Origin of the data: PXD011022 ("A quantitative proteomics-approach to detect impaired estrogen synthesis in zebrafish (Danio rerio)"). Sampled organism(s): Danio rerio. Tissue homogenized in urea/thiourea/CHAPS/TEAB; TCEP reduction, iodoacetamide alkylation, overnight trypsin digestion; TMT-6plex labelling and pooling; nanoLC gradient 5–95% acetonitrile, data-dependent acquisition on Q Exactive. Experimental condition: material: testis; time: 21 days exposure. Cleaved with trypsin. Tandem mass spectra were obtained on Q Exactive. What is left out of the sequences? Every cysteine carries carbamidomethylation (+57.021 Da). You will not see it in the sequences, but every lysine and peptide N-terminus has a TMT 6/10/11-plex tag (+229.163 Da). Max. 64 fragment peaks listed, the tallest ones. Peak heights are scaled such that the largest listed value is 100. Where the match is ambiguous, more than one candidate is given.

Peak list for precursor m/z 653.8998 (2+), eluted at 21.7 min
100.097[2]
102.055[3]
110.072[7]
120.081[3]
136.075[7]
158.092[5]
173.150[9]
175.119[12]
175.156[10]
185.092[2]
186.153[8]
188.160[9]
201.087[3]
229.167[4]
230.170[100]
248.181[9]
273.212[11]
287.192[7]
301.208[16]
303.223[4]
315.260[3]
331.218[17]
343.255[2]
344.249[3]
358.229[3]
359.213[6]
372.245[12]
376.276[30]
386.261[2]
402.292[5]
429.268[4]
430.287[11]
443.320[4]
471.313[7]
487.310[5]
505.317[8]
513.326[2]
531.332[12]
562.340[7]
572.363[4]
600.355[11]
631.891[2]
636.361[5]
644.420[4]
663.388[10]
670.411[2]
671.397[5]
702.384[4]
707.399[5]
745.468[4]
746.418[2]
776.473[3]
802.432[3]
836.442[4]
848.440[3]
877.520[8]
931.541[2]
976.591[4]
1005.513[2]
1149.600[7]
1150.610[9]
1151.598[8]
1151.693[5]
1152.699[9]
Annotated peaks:
  376.276 y1 +K
  505.317 y2 +E
  562.340 y3 +G
  663.388 y4 +T
  776.473 y5 +L
  877.520 y6 +T
  976.591 y7 +V
  331.218 b1 +T
  430.287 b2 +V
  531.332 b3 +T
  644.420 b4 +L
  745.468 b5 +T
  487.310 y2-H2O
  513.326 b3-H2O
  303.223 a1
  402.292 a2
  102.055 immonium E
  230.170 cleaved tag
Proposed peptide: TVTLTGEK
Probability: 0.99
Mods: only the fixed ones
Precursor error: -4.5 ppm
Matched intensity: 48%
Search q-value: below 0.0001
Order not shown by the fragments: none